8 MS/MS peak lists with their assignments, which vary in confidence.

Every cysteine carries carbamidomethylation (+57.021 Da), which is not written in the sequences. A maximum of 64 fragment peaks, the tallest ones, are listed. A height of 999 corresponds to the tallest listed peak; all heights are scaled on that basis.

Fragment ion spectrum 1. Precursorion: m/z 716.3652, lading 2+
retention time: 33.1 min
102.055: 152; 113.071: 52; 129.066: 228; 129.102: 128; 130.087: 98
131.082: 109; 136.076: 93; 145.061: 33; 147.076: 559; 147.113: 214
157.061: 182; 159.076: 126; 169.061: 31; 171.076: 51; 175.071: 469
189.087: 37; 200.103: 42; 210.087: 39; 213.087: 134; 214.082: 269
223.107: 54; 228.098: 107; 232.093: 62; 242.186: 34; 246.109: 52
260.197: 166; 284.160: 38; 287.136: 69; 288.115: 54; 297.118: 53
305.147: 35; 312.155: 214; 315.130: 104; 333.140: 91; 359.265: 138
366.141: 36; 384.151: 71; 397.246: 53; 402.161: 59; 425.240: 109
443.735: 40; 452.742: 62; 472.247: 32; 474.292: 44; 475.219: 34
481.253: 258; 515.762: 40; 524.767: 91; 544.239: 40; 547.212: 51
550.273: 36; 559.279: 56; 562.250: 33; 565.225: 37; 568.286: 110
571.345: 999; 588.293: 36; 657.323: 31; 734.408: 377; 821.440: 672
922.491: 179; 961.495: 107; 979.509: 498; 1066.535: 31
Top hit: no peptide assigned

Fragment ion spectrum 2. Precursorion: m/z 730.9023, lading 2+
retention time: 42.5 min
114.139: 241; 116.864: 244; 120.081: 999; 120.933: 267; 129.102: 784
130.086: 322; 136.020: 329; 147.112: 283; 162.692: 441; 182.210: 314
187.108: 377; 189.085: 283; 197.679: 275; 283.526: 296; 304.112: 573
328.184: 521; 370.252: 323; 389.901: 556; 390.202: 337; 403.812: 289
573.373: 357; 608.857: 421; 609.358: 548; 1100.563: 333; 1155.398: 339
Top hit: unassigned

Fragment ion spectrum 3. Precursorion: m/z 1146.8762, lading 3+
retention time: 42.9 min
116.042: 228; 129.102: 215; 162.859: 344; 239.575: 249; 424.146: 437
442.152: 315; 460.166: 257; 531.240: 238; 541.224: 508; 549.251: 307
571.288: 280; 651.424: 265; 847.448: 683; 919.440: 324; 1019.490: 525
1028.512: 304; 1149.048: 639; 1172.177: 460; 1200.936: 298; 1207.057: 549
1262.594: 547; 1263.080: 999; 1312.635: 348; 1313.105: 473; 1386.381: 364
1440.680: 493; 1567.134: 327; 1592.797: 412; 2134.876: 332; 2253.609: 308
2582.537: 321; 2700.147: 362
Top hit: no confident match

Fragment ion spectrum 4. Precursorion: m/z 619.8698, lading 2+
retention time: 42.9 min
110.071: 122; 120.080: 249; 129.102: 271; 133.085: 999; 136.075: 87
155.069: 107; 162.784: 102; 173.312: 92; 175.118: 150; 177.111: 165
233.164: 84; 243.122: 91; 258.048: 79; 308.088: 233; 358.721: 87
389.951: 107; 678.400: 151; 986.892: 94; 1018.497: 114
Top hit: not identified

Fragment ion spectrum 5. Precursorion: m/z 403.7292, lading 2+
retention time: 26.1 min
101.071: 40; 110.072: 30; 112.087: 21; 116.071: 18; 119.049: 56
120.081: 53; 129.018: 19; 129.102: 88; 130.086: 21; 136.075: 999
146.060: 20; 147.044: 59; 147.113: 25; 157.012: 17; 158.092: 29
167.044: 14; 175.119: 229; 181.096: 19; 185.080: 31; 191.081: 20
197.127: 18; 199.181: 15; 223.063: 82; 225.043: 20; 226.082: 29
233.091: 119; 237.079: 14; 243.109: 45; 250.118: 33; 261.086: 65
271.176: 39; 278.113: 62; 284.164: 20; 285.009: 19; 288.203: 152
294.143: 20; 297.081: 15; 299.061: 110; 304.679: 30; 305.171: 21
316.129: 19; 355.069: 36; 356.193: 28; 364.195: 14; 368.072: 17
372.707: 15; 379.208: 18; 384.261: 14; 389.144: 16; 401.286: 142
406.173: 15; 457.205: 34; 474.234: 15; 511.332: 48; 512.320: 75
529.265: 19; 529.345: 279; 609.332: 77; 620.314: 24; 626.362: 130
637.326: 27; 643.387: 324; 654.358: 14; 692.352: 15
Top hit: no reliable match

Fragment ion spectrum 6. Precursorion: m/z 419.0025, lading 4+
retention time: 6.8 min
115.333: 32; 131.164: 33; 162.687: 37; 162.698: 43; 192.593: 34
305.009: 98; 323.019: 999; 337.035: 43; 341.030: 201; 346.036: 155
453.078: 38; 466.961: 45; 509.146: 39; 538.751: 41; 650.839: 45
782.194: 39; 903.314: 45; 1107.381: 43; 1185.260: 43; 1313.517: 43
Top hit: not identified

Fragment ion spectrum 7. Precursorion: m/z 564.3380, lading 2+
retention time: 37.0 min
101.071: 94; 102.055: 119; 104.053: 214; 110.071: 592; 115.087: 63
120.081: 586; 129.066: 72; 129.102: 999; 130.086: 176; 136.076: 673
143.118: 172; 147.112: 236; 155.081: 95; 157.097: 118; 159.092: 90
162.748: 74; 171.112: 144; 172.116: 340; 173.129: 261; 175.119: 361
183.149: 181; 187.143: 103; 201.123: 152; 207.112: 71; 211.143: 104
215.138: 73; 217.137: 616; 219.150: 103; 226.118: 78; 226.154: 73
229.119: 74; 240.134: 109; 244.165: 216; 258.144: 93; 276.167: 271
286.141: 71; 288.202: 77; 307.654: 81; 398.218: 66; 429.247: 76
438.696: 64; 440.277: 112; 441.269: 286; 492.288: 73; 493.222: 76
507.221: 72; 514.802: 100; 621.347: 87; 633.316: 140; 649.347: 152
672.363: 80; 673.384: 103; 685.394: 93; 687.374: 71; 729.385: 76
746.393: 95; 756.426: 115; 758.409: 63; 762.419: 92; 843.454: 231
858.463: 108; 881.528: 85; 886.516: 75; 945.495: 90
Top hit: unidentified

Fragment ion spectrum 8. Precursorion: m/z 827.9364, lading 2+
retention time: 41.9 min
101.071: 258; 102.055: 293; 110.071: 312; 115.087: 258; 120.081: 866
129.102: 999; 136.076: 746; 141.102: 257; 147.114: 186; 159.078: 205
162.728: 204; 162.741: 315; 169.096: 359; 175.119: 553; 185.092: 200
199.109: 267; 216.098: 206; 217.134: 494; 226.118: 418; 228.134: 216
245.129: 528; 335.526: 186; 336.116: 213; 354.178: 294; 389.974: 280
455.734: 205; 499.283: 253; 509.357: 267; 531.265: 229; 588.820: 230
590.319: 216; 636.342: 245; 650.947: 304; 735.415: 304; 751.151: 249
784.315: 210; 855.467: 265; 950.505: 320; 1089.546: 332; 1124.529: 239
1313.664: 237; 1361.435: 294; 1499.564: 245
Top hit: unknown

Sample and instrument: Taxon: Homo sapiens. The sample was digested using trypsin. Mass spectrometer: Orbitrap Exploris 240. Fragmentation method: HCD.